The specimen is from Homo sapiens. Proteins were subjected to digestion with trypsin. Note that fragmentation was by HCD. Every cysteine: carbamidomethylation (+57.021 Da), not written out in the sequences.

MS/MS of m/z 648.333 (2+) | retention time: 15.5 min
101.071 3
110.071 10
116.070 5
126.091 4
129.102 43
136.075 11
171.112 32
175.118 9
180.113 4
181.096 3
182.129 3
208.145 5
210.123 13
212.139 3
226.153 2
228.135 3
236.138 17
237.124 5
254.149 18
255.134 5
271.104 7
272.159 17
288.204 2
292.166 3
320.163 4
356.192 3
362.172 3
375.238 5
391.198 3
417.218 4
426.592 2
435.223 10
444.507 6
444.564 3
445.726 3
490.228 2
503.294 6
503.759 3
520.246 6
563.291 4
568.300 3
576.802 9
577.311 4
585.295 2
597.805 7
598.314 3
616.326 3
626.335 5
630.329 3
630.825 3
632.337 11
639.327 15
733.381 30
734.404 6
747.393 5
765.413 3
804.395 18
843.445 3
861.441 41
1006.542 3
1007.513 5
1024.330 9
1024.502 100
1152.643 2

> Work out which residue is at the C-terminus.
Arginine, R.

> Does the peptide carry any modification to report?
Yes, specifically acetylation on the N-terminus.

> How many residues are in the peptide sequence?
Residue count: 10.

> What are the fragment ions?
y1 (175.118), y2 (288.204), y3 (375.238), y4 (503.294), y5 (632.337), y6 (733.381), y7 (861.441), y8 (1024.502), y9^2+ (576.802), b2 (272.159), b3 (435.223), b4 (563.291), y7-H2O (843.445), y8-H2O^2+ (503.759), y9-NH3^2+ (568.300), b2-H2O (254.149), b2-NH3 (255.134), b3-H2O (417.218), a1 (116.070), p-H2O^2+ (639.327), internal KY (292.166), imm. Q (101.071), imm. Y (136.075)

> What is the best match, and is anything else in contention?
[Acetyl]-TKYQTEQSLR
Assignment confidence: very high
Close rivals: none

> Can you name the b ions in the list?
b2, b3 and b4.